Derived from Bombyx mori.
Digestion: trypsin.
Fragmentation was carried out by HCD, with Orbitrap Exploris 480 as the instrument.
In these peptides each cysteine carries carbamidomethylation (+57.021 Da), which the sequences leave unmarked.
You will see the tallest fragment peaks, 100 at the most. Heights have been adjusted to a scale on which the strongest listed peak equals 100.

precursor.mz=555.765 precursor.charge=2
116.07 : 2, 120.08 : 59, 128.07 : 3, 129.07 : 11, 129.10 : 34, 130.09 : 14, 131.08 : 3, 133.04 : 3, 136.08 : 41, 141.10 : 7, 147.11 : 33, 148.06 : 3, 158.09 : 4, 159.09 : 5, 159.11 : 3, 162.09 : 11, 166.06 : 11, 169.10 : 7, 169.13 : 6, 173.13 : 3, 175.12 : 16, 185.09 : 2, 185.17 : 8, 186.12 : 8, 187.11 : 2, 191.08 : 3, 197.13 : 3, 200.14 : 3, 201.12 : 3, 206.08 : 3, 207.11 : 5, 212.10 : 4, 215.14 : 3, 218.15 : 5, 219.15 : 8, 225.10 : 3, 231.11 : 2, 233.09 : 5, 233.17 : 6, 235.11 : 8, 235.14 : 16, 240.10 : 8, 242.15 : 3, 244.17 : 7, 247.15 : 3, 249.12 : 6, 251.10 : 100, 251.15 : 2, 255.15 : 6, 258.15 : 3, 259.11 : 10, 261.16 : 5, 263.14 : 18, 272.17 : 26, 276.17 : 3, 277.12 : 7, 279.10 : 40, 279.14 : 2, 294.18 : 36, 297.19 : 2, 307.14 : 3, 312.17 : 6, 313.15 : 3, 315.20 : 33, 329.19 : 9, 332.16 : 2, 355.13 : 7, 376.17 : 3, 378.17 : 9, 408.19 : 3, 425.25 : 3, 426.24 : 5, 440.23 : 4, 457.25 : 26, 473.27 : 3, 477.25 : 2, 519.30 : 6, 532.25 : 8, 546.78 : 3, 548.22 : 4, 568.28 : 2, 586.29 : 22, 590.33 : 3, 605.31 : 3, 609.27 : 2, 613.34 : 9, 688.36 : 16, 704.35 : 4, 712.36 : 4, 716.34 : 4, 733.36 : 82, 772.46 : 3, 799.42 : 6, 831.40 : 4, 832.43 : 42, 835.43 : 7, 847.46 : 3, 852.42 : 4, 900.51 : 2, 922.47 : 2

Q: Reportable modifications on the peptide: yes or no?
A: Nope.

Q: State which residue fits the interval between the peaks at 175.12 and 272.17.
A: A residue mass of 97.05, that of proline (P), matches the observed gap of 97.05.

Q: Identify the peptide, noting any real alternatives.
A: DYVFEQGPR
Estimated probability: 0.99
Also possible: -

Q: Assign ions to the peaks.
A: 120.08 [imm F]; 136.08 [imm Y]; 158.09 [y1-NH3]; 175.12 [y1]; 219.15 [int VF-CO]; 235.14 [int YV-CO]; 247.15 [int VF]; 249.12 [int FE-CO]; 251.10 [a2]; 255.15 [y2-NH3]; 259.11 [int FE-H2O]; 263.14 [int YV]; 272.17 [y2]; 277.12 [int FE]; 279.10 [b2]; 312.17 [y3-NH3]; 329.19 [y3]; 440.23 [y4-NH3]; 457.25 [y4]; 568.28 [y5-H2O]; 586.29 [y5]; 716.34 [y6-NH3]; 733.36 [y6]; 832.43 [y7]

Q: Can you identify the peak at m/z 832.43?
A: m/z 832.43 is due to y7, that is, the last 7 residues (VFEQGPR), charge 1+.

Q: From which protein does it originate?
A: Protoporphyrinogen oxidase (A0A8R2QV27), residues 51 to 59 (shared; other genes: 1).